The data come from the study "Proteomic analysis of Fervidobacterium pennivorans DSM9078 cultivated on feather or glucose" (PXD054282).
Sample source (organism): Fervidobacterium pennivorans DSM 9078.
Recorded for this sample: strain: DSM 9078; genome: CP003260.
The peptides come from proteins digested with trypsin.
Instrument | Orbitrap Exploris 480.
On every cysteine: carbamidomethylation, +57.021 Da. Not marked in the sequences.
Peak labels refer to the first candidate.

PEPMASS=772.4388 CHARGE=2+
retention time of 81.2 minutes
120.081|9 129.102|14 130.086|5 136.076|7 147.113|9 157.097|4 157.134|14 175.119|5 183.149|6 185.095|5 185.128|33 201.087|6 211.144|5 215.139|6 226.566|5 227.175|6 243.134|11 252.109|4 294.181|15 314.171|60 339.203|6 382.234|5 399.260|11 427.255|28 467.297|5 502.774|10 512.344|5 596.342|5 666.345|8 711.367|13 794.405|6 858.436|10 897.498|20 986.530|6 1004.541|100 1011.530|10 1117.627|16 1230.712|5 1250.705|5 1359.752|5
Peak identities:
y1+ +K	147.113
y2+ +F	294.181
y5+ +KED	666.345
y6+ +Q	794.405
y8+ +PL	1004.541
y8++	502.774
y9+ +L	1117.627
y10+ +L	1230.712
y11+ +E	1359.752
b2+ +LA	185.128
b3+ +E	314.171
b4+ +L	427.255
b11+	1250.705
y1-H2O+	129.102
y1-NH3+	130.086
y8-H2O+	986.530
a2+	157.134
a4+	399.260
internal LP-CO	183.149
internal AE	201.087
internal LP	211.144
internal EL-CO	215.139
internal LL	227.175
internal EL	243.134
internal PLQ	339.203
internal PLQK	467.297
internal PLQKE	596.342
internal PLQKED	711.367
imm(F)	120.081
Potential peptides:
1. LAELLPLQKEDFK [firm]
Elemental formula: C72H118N16O21
Calculated monoisotopic mass: 1542.8657 Da
Error: -1.7 ppm
Explained intensity: 84%
Source protein: Pyruvate, phosphate dikinase (Ferpe_0884, H9UBV4)
Protein positions: 597-609
Measured neutral mass: 1542.863 Da